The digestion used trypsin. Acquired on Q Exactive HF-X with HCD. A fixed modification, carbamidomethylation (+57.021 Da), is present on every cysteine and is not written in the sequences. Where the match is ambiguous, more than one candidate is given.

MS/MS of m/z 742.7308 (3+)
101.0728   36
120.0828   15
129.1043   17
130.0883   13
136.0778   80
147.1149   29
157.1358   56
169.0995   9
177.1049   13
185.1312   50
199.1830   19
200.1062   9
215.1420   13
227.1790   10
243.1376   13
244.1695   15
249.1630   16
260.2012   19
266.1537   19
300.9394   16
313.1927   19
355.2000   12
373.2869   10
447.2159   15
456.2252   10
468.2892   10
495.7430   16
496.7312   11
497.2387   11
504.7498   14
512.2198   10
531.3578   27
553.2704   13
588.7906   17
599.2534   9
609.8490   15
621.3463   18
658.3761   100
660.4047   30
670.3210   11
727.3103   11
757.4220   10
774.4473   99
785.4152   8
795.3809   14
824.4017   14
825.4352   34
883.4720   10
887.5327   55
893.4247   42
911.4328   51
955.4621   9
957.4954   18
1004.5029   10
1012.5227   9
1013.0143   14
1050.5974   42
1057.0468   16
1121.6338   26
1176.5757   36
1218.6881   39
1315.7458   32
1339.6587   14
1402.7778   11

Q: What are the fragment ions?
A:
147.1149	y1
260.2012	y2
373.2869	y3
531.3578	y5
660.4047	y6
774.4473	y7
887.5327	y8
1050.5974	y9
1121.6338	y10
1218.6881	y11
609.8490	y11++
1315.7458	y12
658.3761	y12++
1402.7778	y13
957.4954	y18++
1057.0468	y20++
185.1312	b2
313.1927	b3
824.4017	b8
911.4328	b9
456.2252	b9++
504.7498	b10++
553.2704	b11++
1176.5757	b12
588.7906	b12++
1339.6587	b13
670.3210	b13++
129.1043	y1-H2O
130.0883	y1-NH3
757.4220	y7-NH3
1012.5227	y19-H2O++
1013.0143	y19-NH3++
893.4247	b9-H2O
447.2159	b9-H2O++
495.7430	b10-H2O++
157.1358	a2
169.0995	internal PA
199.1830	internal LL-CO
200.1062	internal AQ
215.1420	internal TL
227.1790	internal LL
266.1537	internal PPA
101.0728	immonium Q
136.0778	immonium Y

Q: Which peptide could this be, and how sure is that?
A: LAQSEGHTSPPAYLNEGTLLK
Probability: 0.99

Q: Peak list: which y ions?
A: y1, y2, y3, y5, y6, y7, y8, y9, y10, y11, y12, y13, y18 and y20.

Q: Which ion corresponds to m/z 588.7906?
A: The peak at m/z 588.7906 is the ion b12++, which here means the first 12 residues (LAQSEGHTSPPA), charge 2+.